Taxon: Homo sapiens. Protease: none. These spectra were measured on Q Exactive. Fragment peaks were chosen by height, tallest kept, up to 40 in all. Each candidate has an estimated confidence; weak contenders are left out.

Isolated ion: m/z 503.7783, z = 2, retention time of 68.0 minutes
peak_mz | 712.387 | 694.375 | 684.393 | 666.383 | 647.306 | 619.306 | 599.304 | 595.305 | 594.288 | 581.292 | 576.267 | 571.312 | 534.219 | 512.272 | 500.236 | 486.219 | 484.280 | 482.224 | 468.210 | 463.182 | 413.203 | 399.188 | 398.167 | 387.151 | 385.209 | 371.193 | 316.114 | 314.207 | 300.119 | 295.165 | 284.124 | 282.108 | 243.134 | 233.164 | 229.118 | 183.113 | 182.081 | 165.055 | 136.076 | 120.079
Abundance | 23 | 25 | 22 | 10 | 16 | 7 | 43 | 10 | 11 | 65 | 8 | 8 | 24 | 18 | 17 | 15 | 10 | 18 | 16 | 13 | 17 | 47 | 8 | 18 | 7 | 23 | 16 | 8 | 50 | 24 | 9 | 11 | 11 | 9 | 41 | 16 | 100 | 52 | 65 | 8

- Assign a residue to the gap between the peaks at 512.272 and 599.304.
  Delta = 87.032; match: serine (S) (residue mass 87.032).

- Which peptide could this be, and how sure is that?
  LPSDVSILY
Confidence: highly likely
Alternative assignments: n/a

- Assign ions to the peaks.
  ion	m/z
imm Y	136.076
y1	182.081
internal PSD-H2O	282.108
y2	295.165
internal PSD	300.119
internal SIL	314.207
a4	385.209
internal PSDV	399.188
b4	413.203
a5	484.280
internal PSDVS	486.219
b5	512.272
a6	571.312
b6-H2O	581.292
b6	599.304
a7	684.393
b7-H2O	694.375
b7	712.387

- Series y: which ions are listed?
  y1 and y2.